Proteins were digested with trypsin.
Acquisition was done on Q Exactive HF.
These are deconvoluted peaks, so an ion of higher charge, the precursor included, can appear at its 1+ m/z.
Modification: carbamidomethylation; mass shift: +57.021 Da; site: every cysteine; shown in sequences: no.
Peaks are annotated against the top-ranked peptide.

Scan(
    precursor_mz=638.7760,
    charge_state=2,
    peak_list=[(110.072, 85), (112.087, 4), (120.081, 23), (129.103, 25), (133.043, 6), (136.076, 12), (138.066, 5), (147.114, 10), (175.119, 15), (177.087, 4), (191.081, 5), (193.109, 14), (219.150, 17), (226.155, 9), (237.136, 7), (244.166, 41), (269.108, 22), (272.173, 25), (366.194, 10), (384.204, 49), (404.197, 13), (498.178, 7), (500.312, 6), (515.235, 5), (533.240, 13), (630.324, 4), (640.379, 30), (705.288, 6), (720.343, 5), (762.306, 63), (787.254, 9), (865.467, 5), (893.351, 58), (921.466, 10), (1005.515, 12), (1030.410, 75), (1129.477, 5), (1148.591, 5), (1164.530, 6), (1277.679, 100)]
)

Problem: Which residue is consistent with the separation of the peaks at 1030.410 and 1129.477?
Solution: The distance between the peaks is 99.067, which fits the residue mass of valine (V), 99.068.

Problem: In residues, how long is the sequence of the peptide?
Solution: The peptide has 11 residues.

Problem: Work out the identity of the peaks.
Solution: y1 +K 147.114 | y2 +P 244.166 | y3 +C 404.197 | y4 +E 533.240 | y6 +GD 705.288 | y7 +G 762.306 | y8 +M 893.351 | y9 +H 1030.410 | y10 +V 1129.477 | b3 +FVH 384.204 | y1-H2O 129.103 | y2-H2O 226.155 | b3-H2O 366.194 | a2 219.150 | internal-VH 237.136 | internal-HM 269.108 | Imm-H 110.072 | Imm-F 120.081 | Imm-C(cam) 133.043

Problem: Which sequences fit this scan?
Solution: FVHMGGDECPK (confidence 99%)

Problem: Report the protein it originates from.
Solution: beta-N-acetylhexosaminidase (exo I2, A0ABY3Z5X8), residues 324 to 334.

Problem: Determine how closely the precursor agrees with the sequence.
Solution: By calculation the m/z is 638.7761, which means an error of -0.1 ppm.

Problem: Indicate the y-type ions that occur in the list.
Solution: y1, y2, y3, y4, y6, y7, y8, y9 and y10.

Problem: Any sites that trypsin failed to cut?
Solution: Missed cleavages: none.